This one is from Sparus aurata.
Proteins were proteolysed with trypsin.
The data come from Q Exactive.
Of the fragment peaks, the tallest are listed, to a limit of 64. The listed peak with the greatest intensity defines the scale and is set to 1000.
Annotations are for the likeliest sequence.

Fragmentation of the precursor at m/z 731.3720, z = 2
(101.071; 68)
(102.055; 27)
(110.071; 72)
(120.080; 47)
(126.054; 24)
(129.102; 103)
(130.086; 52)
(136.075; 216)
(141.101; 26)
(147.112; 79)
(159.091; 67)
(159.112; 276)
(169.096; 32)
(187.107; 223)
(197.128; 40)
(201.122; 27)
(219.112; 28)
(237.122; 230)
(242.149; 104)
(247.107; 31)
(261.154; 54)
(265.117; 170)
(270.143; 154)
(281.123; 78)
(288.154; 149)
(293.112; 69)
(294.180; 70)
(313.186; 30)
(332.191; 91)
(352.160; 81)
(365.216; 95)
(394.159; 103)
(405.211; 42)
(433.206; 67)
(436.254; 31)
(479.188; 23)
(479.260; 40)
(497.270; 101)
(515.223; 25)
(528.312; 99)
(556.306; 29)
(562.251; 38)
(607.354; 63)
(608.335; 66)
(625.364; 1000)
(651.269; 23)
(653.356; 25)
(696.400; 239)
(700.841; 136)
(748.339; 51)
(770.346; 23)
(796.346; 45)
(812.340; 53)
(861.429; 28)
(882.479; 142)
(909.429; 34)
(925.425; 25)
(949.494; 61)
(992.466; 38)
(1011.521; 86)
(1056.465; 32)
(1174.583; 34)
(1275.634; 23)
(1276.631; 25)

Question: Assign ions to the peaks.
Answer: 147.112 y1, 261.154 y2, 332.191 y3, 528.312 y5, 625.364 y6, 313.186 y6++, 696.400 y7, 882.479 y8, 1011.521 y9, 1174.583 y10, 1275.634 y11, 187.107 b2, 288.154 b3, 129.102 y1-H2O, 130.086 y1-NH3, 608.335 y6-NH3, 169.096 b2-H2O, 270.143 b3-H2O, 433.206 b4-H2O, 562.251 b5-H2O, 159.112 a2, 197.128 int(PV), 201.122 int(VT), 237.122 int(TY-CO), 247.107 int(TY-H2O), 265.117 int(TY), 293.112 int(YE), 294.180 int(PPV), 365.216 int(APPV), 394.159 int(TYE), 479.188 int(YEW), 479.260 int(PPVAN), 102.055 E immonium, 136.075 Y immonium, 159.091 W immonium, 1276.631 y11 13C

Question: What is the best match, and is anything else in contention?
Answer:
1. SVTYEWAPPVANK, near certain, 99%

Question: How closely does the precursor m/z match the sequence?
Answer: m/z calculated: 731.3723. Resulting error: -0.4 ppm.

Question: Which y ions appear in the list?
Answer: y1, y2, y3, y5, y6, y7, y8, y9, y10 and y11.

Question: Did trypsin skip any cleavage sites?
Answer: No, none.